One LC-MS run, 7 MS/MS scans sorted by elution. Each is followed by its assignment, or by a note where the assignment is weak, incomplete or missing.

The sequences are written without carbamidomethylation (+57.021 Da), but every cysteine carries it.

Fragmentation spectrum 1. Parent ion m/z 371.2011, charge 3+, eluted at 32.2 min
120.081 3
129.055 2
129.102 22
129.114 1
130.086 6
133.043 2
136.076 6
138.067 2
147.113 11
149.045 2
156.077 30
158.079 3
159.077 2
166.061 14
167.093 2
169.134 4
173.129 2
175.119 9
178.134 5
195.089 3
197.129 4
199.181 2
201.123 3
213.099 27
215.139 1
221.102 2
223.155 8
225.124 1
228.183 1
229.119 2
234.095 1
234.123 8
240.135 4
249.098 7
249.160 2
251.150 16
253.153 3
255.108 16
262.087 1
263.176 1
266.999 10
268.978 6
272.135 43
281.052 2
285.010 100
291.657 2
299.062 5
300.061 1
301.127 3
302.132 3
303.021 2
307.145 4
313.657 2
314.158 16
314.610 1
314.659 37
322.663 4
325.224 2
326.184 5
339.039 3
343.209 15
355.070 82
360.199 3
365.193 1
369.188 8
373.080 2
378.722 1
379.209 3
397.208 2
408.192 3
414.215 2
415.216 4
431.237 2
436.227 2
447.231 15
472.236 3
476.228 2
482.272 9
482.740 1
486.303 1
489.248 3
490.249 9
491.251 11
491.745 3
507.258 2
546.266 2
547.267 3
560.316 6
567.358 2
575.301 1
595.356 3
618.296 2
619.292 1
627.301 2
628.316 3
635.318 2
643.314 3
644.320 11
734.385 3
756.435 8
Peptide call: none found

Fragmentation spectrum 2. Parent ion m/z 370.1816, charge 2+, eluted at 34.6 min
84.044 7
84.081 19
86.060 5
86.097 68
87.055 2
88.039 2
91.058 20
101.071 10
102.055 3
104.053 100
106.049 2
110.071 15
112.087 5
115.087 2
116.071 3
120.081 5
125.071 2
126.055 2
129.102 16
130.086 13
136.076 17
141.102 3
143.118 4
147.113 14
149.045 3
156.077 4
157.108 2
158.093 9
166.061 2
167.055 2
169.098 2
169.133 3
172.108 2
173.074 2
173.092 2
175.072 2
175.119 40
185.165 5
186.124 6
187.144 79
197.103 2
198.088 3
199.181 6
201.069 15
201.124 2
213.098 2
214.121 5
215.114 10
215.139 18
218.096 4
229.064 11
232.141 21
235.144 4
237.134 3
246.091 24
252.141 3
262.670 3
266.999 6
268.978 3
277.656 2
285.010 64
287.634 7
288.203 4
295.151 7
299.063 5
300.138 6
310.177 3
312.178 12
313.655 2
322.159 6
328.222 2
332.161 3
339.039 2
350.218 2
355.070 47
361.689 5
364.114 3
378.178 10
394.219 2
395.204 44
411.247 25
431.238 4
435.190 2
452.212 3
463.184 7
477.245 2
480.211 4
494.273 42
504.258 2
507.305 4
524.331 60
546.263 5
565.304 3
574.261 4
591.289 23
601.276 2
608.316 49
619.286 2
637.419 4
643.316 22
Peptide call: unassigned

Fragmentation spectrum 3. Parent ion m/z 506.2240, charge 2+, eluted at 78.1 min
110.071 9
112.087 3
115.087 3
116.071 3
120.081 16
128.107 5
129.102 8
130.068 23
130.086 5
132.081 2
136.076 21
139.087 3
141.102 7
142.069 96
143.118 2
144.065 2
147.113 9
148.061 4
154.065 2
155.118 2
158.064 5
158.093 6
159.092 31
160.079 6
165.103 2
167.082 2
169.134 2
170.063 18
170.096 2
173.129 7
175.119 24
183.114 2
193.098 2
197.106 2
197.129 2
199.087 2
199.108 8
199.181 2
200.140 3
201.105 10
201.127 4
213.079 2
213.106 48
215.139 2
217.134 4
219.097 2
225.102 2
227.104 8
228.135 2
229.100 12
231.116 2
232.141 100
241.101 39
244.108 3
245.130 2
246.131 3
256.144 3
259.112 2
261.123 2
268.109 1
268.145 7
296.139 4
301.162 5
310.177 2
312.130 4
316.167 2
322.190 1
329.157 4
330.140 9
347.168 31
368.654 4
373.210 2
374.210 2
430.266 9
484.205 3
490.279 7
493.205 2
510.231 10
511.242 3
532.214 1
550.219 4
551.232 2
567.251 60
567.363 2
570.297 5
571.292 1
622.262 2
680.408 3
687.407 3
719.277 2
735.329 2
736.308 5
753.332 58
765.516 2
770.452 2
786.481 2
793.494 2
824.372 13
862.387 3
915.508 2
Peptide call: unidentified

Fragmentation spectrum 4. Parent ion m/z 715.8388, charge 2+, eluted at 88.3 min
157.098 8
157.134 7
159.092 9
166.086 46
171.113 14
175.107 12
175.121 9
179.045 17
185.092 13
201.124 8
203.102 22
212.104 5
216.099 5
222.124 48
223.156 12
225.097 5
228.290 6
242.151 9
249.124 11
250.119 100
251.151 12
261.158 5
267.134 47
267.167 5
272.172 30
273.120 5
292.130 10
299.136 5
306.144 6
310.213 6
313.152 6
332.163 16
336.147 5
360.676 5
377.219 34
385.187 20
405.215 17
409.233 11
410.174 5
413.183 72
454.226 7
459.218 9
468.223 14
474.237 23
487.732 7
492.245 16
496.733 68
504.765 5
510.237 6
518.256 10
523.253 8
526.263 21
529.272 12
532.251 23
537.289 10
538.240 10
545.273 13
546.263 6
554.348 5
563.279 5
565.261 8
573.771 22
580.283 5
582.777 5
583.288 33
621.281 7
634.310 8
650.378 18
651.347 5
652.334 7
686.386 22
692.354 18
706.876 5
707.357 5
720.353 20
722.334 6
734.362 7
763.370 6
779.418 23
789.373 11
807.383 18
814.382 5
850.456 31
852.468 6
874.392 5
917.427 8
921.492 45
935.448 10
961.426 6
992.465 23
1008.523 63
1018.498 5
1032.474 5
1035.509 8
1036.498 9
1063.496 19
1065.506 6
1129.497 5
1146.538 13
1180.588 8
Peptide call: unidentified

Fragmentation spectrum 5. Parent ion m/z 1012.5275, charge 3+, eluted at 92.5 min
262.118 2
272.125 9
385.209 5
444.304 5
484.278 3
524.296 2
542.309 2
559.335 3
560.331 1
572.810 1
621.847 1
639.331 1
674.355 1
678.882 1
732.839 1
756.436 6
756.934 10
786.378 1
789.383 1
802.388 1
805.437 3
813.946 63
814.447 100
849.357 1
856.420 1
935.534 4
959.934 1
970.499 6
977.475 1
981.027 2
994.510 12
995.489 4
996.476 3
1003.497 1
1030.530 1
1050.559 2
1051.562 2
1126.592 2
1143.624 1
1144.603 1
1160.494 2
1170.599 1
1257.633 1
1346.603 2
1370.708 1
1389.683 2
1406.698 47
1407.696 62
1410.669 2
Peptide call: EQPFLQYHTHKDGVLVINIEDDRIR
Probability: 0.90
Chemical formula: C135H211N39O41
Bond coverage: 8 of 24
Residues whose order the peaks leave open: E1-K11, G13-L15, N18-E20, R23-R25
Interpreted peaks: y14 2+ isotope 814.447, y14 2+ 813.946, b17-H2O 2+ 994.510, y13 2+ isotope 756.934, DGV internal 272.125, y13 2+ 756.436, y3 444.304, DGVL internal 385.209, y14-NH3 2+ 805.437, y4 559.335, y9-NH3 1126.592, b18-H2O 2+ 1051.562, y4-NH3 542.309, y9 1143.624, y8 1030.530, y6-NH3 786.378, y10 2+ 621.847, y5 674.355

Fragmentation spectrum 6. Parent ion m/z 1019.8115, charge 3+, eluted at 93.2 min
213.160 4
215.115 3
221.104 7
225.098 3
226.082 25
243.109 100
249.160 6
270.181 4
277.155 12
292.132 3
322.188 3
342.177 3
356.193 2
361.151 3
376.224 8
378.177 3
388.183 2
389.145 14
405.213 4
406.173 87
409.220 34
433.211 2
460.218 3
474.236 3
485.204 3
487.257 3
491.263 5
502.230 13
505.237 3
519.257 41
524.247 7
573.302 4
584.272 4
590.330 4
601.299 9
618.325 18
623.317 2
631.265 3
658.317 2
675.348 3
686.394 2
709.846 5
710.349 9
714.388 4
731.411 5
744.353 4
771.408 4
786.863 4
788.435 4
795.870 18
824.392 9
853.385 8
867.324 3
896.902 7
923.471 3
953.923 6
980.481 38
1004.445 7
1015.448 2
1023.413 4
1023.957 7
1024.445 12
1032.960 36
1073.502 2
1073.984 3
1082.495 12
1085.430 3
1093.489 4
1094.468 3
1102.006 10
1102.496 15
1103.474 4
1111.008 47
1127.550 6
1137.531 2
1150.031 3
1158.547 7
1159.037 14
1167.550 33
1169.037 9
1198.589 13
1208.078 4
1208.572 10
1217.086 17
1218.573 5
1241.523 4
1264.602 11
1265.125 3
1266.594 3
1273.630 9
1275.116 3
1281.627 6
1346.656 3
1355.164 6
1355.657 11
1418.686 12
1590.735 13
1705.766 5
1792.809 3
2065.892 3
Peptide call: no reliable match

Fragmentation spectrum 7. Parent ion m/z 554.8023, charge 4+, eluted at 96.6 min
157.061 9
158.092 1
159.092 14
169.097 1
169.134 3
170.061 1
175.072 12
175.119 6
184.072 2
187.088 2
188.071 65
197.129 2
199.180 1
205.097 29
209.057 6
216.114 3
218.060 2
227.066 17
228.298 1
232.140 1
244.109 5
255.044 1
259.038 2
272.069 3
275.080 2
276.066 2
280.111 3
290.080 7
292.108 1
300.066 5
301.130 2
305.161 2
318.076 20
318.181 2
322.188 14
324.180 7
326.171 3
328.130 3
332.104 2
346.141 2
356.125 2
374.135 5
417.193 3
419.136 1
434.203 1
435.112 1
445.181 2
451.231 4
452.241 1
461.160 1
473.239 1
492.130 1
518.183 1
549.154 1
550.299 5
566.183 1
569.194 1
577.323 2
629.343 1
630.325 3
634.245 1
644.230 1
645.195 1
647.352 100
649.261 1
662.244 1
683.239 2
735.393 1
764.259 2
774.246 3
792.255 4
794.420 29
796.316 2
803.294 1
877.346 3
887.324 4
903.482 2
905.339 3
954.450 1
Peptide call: LLSACGASVLVELPAASPAHPR
Probability: 0.60
Interpreted peaks: y1 175.119, prec-H2O 4+ 550.299, y9 903.482, y5 577.323, y1-NH3 158.092, a2 199.180, y9 2+ 452.241, y7 735.393

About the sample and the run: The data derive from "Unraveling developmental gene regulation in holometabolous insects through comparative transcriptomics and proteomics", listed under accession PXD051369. Sample source (organism): Bombyx mori. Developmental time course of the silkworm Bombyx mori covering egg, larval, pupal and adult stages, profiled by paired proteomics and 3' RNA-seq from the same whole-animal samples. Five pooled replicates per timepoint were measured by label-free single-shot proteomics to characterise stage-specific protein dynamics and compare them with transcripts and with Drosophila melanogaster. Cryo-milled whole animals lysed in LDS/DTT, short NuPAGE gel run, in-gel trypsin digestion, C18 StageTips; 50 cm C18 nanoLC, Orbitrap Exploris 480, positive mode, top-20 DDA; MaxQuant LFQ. Proteins were proteolysed with trypsin. The instrument in this experiment was Orbitrap Exploris 480; ions were fragmented by HCD.